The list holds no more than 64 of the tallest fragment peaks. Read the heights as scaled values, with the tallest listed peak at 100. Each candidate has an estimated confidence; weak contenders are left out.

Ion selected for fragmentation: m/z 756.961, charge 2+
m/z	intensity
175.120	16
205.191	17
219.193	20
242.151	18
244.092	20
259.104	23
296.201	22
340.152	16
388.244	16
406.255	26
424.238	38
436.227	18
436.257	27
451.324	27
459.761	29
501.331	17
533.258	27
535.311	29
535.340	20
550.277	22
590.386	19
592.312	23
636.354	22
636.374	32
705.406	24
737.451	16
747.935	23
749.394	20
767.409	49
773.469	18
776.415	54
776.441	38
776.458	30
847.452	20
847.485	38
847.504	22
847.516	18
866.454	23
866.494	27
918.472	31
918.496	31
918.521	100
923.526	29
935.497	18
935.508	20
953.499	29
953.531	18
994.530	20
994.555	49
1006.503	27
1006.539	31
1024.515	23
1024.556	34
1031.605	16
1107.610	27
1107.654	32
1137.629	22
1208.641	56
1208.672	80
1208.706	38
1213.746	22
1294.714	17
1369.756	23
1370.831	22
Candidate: (itraq8)-TIAFLLPMFR
Certainty: 90%
Modified residues: an iTRAQ 8-plex tag on the N-terminus; Chemical formula: C66[13C]7H117N16[15N]O15S; Explained intensity: 18%; Bond coverage: 6 of 9; Observed mass: 1511.907 Da
Fragment annotation:
ion	m/z
y1+ +R	175.120
y4+ +PMF	550.277
y6+ +LL	776.441
y7+ +F	923.526
y8+ +A	994.555
y9+ +I	1107.654
b1+ +(itraq8)-T	406.255
b3+ +IA	590.386
b4+ +F	737.451
y4-NH3+	533.258
b2-H2O+	501.331
p-H2O++	747.935

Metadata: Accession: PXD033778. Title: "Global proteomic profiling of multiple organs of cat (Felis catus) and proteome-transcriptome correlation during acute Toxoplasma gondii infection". Sample species: Felis catus. Sample details: time: 7 days post-infection. The digest was prepared with trypsin. Mass spectrometer: TripleTOF 5600.